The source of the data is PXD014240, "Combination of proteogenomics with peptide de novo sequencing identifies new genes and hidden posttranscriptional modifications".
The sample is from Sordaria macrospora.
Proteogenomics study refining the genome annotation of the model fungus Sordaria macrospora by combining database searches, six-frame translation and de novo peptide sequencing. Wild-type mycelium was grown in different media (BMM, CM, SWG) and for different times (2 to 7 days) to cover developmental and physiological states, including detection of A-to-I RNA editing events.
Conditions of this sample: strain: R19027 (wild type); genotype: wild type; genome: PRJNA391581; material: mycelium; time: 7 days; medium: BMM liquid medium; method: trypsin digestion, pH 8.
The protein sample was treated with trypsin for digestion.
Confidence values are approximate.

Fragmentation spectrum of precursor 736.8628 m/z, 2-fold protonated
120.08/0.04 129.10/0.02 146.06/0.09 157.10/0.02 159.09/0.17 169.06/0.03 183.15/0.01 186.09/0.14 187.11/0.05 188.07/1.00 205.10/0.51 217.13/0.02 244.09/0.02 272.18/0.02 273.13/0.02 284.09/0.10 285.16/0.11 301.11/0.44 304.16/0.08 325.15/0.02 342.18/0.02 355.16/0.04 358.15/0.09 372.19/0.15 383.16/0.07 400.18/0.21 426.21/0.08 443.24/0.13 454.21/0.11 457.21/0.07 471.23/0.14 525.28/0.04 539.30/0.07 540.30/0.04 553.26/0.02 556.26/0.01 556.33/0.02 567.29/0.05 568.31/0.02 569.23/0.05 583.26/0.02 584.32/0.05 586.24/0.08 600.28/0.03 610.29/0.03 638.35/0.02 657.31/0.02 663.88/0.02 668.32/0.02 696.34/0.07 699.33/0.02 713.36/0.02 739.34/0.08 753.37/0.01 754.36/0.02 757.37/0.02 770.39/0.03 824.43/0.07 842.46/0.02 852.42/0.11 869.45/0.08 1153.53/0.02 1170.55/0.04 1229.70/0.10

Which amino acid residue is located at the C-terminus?
W, that is, tryptophan.

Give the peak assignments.
Imm-W: 159.09
y1: 205.10
b3: 285.16
internal-GQD: 301.11
y2: 304.16
internal-GVGQ: 342.18
internal-GNW: 358.15
internal-VGQD: 400.18
a4: 443.24
b4-NH3: 454.21
b4: 471.23
b5-NH3: 567.29
b5: 584.32
b6-NH3: 696.34
b6: 713.36
b7: 770.39
b8-NH3: 852.42
b8: 869.45
y10-H2O: 1170.55

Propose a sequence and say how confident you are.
{"LGNWIEGVGQDVW": "near certain, 99%"}

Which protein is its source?
PCI domain-containing protein (SMACR_03510, A0A8S8ZHX5), residues 368 to 380.

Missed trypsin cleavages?
Missed cleavages: none.

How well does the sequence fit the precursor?
Using the theoretical m/z of 736.8621, one obtains an error of +1.0 ppm.